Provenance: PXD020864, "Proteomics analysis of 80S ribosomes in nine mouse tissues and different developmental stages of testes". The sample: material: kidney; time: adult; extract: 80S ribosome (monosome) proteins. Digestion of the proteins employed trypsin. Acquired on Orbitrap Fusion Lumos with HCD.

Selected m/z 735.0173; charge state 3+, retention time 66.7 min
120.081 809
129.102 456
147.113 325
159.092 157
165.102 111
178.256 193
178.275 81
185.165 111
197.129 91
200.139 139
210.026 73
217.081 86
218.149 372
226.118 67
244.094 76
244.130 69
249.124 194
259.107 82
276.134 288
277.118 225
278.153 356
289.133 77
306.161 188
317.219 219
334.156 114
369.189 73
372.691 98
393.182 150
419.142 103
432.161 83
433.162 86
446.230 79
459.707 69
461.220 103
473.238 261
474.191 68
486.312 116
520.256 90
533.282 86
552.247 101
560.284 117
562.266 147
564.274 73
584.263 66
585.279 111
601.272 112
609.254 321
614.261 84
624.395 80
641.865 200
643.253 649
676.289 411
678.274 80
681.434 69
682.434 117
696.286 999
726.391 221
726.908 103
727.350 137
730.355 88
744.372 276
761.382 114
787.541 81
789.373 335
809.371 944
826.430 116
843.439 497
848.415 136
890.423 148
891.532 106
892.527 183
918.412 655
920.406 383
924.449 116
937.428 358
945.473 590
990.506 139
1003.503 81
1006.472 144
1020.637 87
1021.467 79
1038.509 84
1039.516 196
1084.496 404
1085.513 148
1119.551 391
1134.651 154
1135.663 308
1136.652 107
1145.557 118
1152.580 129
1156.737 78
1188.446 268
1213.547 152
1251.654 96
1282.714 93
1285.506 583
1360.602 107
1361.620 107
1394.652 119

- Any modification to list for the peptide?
  No modification to report.

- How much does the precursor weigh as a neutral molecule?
  Taking the proton mass 1.00728 off the m/z and then multiplying by 3 gives 2202.030 Da.

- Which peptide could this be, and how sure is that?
  IKENMQVFEFQLSSEDMK
ID confidence: secure, 99%

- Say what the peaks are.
  120.08 imm. F, 129.10 y1-H2O, 147.11 y1, 278.15 y2, 372.69 b6²⁺, 393.18 y3, 419.14 internal-SSED, 552.25 internal-FEFQ, 560.28 b9²⁺, 609.25 y5, 678.27 y6-H2O, 696.29 y6, 727.35 b6-NH3, 744.37 b6, 809.37 y7, 843.44 b7, 920.41 y8-NH3, 937.43 y8, 990.51 b8, 1084.50 y9, 1119.55 b9, 1213.55 y10, 1360.60 y11
Another precursor seems to contribute: WFDKSFNLIVAK (2+, m/z 734.40): 218.15 y2, 317.22 y3, 334.16 b2, 891.53 y8, 1038.51 b8, 1134.65 y10